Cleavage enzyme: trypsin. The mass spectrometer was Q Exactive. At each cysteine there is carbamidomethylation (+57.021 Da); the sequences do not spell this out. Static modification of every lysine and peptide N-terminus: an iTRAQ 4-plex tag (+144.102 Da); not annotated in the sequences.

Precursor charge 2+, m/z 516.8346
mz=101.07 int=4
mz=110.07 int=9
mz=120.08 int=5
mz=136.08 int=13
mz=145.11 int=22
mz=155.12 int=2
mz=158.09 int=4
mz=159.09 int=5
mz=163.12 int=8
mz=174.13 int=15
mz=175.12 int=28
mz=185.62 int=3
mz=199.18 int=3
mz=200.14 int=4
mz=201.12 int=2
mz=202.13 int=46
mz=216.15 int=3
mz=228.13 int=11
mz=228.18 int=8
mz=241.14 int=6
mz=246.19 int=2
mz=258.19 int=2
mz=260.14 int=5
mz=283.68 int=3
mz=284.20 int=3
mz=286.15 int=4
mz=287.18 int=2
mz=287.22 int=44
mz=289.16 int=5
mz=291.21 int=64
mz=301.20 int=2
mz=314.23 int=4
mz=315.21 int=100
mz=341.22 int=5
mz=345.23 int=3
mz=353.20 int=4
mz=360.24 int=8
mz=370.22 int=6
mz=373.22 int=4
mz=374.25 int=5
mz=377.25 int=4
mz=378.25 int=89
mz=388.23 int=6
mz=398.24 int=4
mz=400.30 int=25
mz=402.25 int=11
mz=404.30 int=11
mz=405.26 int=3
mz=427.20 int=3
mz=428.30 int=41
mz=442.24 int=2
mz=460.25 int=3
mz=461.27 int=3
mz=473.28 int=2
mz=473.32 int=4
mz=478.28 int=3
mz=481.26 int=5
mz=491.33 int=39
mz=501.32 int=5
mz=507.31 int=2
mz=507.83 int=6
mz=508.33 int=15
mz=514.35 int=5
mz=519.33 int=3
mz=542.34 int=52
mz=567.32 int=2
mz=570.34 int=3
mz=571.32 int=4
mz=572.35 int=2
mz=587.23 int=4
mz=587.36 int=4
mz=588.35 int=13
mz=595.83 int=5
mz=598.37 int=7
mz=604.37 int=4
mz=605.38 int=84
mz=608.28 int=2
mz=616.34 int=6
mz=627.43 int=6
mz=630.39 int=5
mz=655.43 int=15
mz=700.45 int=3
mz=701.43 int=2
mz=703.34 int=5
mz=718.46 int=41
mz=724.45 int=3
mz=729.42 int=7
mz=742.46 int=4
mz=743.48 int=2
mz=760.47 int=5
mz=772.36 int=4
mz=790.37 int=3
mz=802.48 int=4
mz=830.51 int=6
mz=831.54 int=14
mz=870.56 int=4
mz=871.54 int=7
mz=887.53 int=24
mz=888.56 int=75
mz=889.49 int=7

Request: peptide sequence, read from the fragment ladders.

Converting the precursor at m/z 516.8346 (2+) to neutral mass gives 1031.655 Da.

y ions read from the C-terminal end; the starting point is water plus a proton (19.018):
y1 291.21: +272.19 = K(+144.10)
y2 378.25: +87.04 = S
y3 491.33: +113.08 = L/I
y4 605.38: +114.05 = N
y5 718.46: +113.08 = L/I
y6 831.54: +113.08 = L/I
End of the y ladder to MH+: 201.12 = G with the terminal +144.10

For the b series, read from the N-terminus and start from a proton (1.007):
b1 202.13: +201.12 = G with the terminal +144.10
b2 315.21: +113.08 = L/I
b3 428.30: +113.09 = L/I
b4 542.34: +114.04 = N
b5 655.43: +113.09 = L/I
b6 742.46: +87.03 = S
Last b -> MH+ - H2O (whole peptide): 272.19 = K(+144.10)

This spectrum was matched to GLINLSK, which has a computed mass of 1031.658 Da. These steps cannot tell L from I.

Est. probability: 99%
Fragment annotation: 145.11 (tag ion), 174.13 (a1), 200.14 (int(IN-CO)), 201.12 (int(LS)), 202.13 (b1), 228.13 (int(IN)), 287.22 (a2), 291.21 (y1), 315.21 (b2), 341.22 (int(LIN)), 360.24 (y2-H2O), 378.25 (y2), 400.30 (a3), 428.30 (b3), 473.32 (y3-H2O), 491.33 (y3), 507.83 (precursor-H2O(2+)), 508.33 (precursor-NH3(2+)), 514.35 (a4), 542.34 (b4), 587.36 (y4-H2O), 588.35 (y4-NH3), 605.38 (y4), 627.43 (a5), 655.43 (b5), 700.45 (y5-H2O), 701.43 (y5-NH3), 718.46 (y5), 724.45 (b6-H2O), 742.46 (b6), 831.54 (y6)